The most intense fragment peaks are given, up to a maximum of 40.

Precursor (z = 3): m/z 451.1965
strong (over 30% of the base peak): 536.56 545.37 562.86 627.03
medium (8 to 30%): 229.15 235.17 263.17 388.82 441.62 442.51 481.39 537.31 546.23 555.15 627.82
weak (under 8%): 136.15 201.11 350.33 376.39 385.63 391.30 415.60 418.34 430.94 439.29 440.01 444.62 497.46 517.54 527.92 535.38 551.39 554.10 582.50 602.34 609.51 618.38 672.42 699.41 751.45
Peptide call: VYQMMDENHGK, 0.99
Modifications: none; Elemental formula: C56H86N16O19S2; Monoisotopic mass: 1350.5697 Da; Cleavages seen: 5 of 10; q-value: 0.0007; Measured neutral mass: 1350.568 Da
Assigned peaks: 699.41 = y6 | 350.33 = y6(2+) | 415.60 = y7(2+) | 481.39 = y8(2+) | 545.37 = y9(2+) | 627.03 = y10(2+) | 263.17 = b2 | 391.30 = b3 | 235.17 = a2 | 136.15 = imm(Y)

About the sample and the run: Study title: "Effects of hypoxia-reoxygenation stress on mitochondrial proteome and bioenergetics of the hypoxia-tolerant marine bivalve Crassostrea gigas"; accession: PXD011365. Derived from Magallana gigas. Sample details: material: gill mitochondria; extract: phosphoprotein-enriched mitochondrial proteins. Proteins were proteolysed with trypsin. Fragment m/z values are accurate only to about 0.5.